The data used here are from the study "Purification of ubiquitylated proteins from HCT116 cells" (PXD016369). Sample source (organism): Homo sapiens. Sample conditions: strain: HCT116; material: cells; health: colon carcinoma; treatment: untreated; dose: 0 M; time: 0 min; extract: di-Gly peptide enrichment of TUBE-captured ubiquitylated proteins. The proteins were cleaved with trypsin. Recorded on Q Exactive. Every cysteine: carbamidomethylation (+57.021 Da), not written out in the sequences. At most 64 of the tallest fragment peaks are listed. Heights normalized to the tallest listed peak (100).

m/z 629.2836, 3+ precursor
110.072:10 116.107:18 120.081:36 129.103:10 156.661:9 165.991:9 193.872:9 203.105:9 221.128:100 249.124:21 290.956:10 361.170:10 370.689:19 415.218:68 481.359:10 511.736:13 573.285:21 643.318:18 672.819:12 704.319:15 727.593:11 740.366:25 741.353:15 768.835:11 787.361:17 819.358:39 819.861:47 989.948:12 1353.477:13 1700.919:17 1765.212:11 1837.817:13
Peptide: TFTEM[+15.9949]DSHEEK[+114.0429]VFR
Est. probability: 0.90
Modified residues: oxidation on M5 and a diglycine remnant of ubiquitin on K11
Calculated monoisotopic mass: 1884.8312 Da
Mass error: -1.2 ppm
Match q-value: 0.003
Source protein: Coatomer subunit delta (ARCN1, P48444)
Position in protein: 132-145
Neutral mass: 1884.829 Da
Annotated peaks: 110.072: imm H; 120.081: imm F; 221.128: a2; 249.124: b2; 573.285: y8(2+); 704.319: y10(2+); 768.835: y11(2+); 787.361: y12-64(2+); 819.358: y12(2+); 819.861: y12(2+) isotope